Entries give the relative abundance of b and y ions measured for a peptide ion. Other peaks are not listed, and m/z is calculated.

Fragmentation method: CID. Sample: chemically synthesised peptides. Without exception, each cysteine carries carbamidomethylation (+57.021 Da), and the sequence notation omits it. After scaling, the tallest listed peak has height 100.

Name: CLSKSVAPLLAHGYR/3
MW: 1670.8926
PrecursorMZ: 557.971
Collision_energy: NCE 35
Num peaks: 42
175.119 5 y1
198.106 3 y3^2+
245.128 2 b4^2+
266.635 28 y4^2+
274.122 12 b2
302.154 15 y5^2+
338.182 6 y2
358.696 21 y6^2+
361.154 11 b3
373.697 6 b7^2+
395.204 52 y3
415.238 6 y7^2+
422.223 32 b8^2+
463.764 93 y8^2+
478.765 18 b9^2+
489.249 5 b4
499.283 25 y9^2+
532.263 93 y4
535.307 27 b10^2+
548.817 29 y10^2+
570.826 12 b11^2+
576.281 4 b5
592.333 30 y11^2+
603.300 93 y5
639.355 16 b12^2+
656.380 18 y12^2+
667.866 11 b13^2+
675.349 11 b6
699.896 79 y13^2+
716.384 100 y6
746.387 31 b7
749.398 7 b14^2+
756.438 5 y14^2+
829.468 12 y7
843.439 1 b8
926.521 38 y8
956.523 22 b9
997.558 4 y9
1069.607 5 b10
1096.626 1 y10
1140.645 11 b11
1183.658 3 y11

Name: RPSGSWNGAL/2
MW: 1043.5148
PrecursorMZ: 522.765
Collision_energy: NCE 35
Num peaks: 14
203.139 2 y2
243.127 2 b5^2+
254.161 3 b2
260.160 2 y3
374.203 1 y4
393.188 1 b7^2+
421.699 19 b8^2+
457.217 100 b9^2+
485.247 1 b5
671.326 4 b6
785.369 7 b7
791.368 1 y8
842.390 7 b8
913.427 12 b9

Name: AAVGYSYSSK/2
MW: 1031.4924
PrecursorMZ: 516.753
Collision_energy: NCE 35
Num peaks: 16
234.145 1 y2
242.150 14 b3
299.171 9 b4
321.177 4 y3
445.716 100 y8^2+
462.235 13 b5
481.235 4 y9^2+
484.240 9 y4
549.267 4 b6
571.272 21 y5
712.330 2 b7
734.336 25 y6
791.357 83 y7
799.362 2 b8
890.425 38 y8
961.463 1 y9

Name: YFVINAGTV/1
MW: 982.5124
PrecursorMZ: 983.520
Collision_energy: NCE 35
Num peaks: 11
311.139 2 b2
410.207 7 b3
461.235 11 y5
523.292 5 b4
574.320 12 y6
637.334 17 b5
673.388 10 y7
708.372 46 b6
765.393 14 b7
820.456 6 y8
866.441 100 b8

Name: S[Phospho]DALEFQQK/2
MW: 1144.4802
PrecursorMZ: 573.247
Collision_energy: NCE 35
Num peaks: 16
275.171 8 y2
275.653 1 y4^2+
283.033 7 b2
354.070 49 b3
396.716 3 y6^2+
403.230 16 y3
432.235 7 y7^2+
467.154 26 b4
550.298 100 y4
596.196 25 b5
679.341 80 y5
743.265 4 b6
792.425 46 y6
863.462 7 y7
871.323 4 b7
999.382 5 b8

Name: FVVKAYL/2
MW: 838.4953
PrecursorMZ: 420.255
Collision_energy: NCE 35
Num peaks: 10
132.102 2 y1
247.144 40 b2
247.652 4 y4^2+
295.165 1 y2
346.213 3 b3
354.708 2 b6^2+
494.297 5 y4
593.366 100 y5
692.434 3 y6
708.408 11 b6

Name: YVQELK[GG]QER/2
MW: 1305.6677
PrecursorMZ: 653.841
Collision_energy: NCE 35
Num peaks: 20
263.139 22 b2
304.162 19 y2
337.683 4 y4^2+
391.198 23 b3
394.225 7 y5^2+
432.220 79 y3
438.235 3 b6^2+
458.746 2 y6^2+
502.264 6 b7^2+
520.240 31 b4
522.775 91 y7^2+
572.309 27 y8^2+
633.324 32 b5
674.358 100 y4
787.442 65 y5
875.462 34 b6
916.485 86 y6
1003.521 14 b7
1044.543 57 y7
1132.563 21 b8

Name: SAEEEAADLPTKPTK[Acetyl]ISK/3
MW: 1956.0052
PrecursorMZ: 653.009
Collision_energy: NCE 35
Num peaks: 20
259.171 3 y4^2+
288.119 5 b3
358.221 1 y6^2+
417.162 5 b4
521.319 17 y9^2+
546.204 8 b5
577.861 29 y10^2+
617.241 6 b6
618.382 2 y5
635.374 33 y11^2+
670.893 20 y12^2+
688.278 3 b7
706.411 53 y13^2+
715.435 4 y6
770.933 50 y14^2+
803.305 4 b8
835.454 75 y15^2+
899.975 100 y16^2+
916.389 3 b9
935.494 2 y17^2+

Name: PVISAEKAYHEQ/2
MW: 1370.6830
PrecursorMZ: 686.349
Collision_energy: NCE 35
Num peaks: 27
197.128 8 b2
276.119 3 y2
310.213 14 b3
397.245 8 b4
398.732 1 b8^2+
413.178 21 y3
468.282 6 b5
488.230 2 y8^2+
531.746 5 y9^2+
548.793 23 b10^2+
576.241 13 y4
588.288 61 y10^2+
597.324 15 b6
613.314 100 b11^2+
637.822 9 y11^2+
647.278 20 y5
725.419 10 b7
775.373 21 y6
796.456 15 b8
904.416 22 y7
959.520 32 b9
975.453 20 y8
1062.485 50 y9
1096.579 29 b10
1175.569 31 y10
1225.621 3 b11
1274.638 1 y11

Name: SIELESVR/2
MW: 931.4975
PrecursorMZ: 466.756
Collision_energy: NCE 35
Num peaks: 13
175.119 4 y1
201.123 31 b2
274.187 4 y2
330.166 13 b3
361.219 15 y3
366.698 7 y6^2+
423.240 2 y7^2+
443.250 11 b4
490.262 21 y4
572.293 6 b5
603.346 26 y5
659.325 2 b6
732.389 100 y6

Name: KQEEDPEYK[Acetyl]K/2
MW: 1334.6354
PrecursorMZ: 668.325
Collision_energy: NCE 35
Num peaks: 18
257.161 2 b2
317.218 7 y2
353.692 1 y5^2+
386.203 2 b3
480.282 14 y3
515.246 3 b4
595.272 15 b9^2+
604.278 7 y9^2+
609.324 1 y4
630.273 63 b5
706.377 100 y5
821.404 10 y6
856.368 9 b7
950.447 8 y7
1019.432 7 b8
1079.489 18 y8
1189.537 11 b9
1207.548 13 y9

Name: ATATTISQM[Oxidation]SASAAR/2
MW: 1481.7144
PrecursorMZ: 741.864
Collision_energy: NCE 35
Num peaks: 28
246.156 4 y2
317.193 7 y3
345.177 3 b4
404.225 17 y4
446.225 3 b5
462.714 1 y9^2+
475.262 8 y5
519.256 3 y10^2+
559.309 9 b6
562.294 15 y6
569.780 5 y11^2+
620.304 18 y12^2+
646.341 8 b7
655.822 11 y13^2+
706.346 2 y14^2+
709.330 28 y7
774.399 3 b8
837.388 39 y8
921.435 4 b9
924.420 100 y9
1008.467 3 b10
1037.504 35 y10
1079.504 7 b11
1138.552 16 y11
1166.536 4 b12
1237.573 4 b13
1239.600 3 y12
1308.610 4 b14

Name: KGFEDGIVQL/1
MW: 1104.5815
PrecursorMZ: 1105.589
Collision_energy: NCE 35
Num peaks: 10
462.235 7 b4
577.262 48 b5
634.283 4 b6
644.361 1 y6
747.367 63 b7
773.404 2 y7
846.436 100 b8
920.472 2 y8
974.494 63 b9
977.494 4 y9